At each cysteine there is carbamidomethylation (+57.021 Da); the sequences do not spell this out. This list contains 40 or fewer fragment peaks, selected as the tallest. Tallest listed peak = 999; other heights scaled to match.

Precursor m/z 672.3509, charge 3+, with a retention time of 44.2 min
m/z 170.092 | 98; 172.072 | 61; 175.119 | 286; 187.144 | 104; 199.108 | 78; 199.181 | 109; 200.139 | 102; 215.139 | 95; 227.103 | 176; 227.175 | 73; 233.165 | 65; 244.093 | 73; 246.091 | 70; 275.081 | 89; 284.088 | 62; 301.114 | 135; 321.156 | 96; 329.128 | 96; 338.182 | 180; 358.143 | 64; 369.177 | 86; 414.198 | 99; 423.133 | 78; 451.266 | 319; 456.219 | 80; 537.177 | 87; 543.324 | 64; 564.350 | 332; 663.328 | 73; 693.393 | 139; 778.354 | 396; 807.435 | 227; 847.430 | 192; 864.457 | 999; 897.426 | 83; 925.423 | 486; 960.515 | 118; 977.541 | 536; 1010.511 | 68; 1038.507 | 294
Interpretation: KLNCFDFILGNEILYR (almost certain, 99%)
Modifications: only the fixed ones | Monoisotopic mass: 2014.0346 Da | Bonds covered: 11 of 15 | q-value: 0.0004 | Source protein: protein-histidine N-methyltransferase (PF3D7_1022100, C6S3D3) | Residues: 163-178 | Precursor neutral mass: 2014.031 Da | Order not fixed by the main ion series: K1-F5
Interpreted peaks: {"175.119": "y1 +R", "338.182": "y2 +Y", "451.266": "y3 +L", "564.350": "y4 +I", "693.393": "y5 +E", "807.435": "y6 +N", "864.457": "y7 +G", "977.541": "y8 +L", "663.328": "b5", "778.354": "b6 +D", "925.423": "b7 +F", "1038.507": "b8 +I", "321.156": "y2-NH3", "847.430": "y7-NH3", "960.515": "y8-NH3", "897.426": "a7", "1010.511": "a8", "172.072": "int. GN", "199.181": "int. IL-CO", "227.175": "int. IL", "244.093": "int. NE", "275.081": "int. NC", "301.114": "int. GNE", "414.198": "int. LGNE", "423.133": "int. CFD", "537.177": "int. NCFD"}

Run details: The sample comes from Plasmodium falciparum 3D7. The sample: strain: 3D7; genotype: PfMed31 HA-tagged; treatment: bait: PfMed31-HA. Protease for the digest: trypsin. Source instrument: Q Exactive.